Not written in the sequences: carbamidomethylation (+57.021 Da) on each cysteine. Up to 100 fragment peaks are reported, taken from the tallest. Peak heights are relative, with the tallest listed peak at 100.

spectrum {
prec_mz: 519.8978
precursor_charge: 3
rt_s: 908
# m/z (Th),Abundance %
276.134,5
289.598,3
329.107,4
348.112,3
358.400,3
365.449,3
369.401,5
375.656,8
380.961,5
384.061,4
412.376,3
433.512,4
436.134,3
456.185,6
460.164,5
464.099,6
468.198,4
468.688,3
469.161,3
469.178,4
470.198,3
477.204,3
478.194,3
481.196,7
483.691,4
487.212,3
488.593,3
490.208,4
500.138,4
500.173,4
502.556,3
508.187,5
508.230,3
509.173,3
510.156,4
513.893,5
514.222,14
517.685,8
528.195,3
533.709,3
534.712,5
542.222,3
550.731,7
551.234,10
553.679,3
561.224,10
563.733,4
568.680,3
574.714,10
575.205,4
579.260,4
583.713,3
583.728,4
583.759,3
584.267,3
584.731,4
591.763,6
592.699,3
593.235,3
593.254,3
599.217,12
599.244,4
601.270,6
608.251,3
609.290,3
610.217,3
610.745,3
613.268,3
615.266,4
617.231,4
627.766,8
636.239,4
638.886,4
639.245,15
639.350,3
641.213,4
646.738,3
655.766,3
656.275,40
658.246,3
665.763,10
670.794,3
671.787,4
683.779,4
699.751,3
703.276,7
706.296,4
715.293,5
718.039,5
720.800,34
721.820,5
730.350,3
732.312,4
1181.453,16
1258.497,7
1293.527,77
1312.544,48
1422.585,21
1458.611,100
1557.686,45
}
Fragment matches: 563.73 -> y9(2+) | 656.28 -> y11(2+) +QG | 1458.61 -> y12 +F | 599.22 -> b5 | 591.76 -> b10(2+) | 706.30 -> b12(2+) +DN | 487.21 -> y4-NH3 | 583.73 -> y10-NH3(2+) | 1293.53 -> y11-H2O | 720.80 -> y12-H2O(2+) | 483.69 -> b8-NH3(2+) | 513.89 -> parent-H2O(3+) | 514.22 -> parent-NH3(3+) | 1557.69 -> parent
Assignment: VFQGERPMAQDNK + a calcium ion in place of two protons (+37.947 Da) (site open) (moderate)
Neutral mass: 1556.672 Da

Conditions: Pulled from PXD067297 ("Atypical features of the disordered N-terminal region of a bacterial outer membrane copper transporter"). The sample analysed here came from Caulobacter vibrioides NA1000. The digest was prepared with trypsin. The instrument in this experiment was timsTOF Pro.